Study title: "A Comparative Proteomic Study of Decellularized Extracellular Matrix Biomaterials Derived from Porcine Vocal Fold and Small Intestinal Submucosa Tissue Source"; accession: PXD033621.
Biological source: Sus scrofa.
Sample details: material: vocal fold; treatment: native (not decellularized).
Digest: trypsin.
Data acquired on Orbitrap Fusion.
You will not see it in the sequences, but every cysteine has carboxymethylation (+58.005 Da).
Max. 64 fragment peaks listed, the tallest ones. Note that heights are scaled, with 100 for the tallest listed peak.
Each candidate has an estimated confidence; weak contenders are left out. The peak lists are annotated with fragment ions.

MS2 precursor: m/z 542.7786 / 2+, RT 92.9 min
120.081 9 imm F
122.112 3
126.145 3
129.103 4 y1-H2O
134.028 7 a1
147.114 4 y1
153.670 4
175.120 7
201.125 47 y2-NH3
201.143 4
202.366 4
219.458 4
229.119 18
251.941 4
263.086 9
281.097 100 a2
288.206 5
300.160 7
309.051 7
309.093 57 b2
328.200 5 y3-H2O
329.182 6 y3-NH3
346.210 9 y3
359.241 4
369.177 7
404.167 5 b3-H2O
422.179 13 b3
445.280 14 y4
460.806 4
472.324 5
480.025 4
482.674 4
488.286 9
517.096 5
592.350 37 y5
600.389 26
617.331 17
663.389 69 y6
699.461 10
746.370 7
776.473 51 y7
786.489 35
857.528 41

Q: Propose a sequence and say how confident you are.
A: CFLAFVQAK, confident, 99%
Further peaks fit a co-eluting peptide: DLASVQALLR, charge 2, m/z 543.32; its peaks: y1 175.12, b2 229.12, y2 288.21, b3 300.16, y5 600.39, y6 699.46, y7 786.49, y8 857.53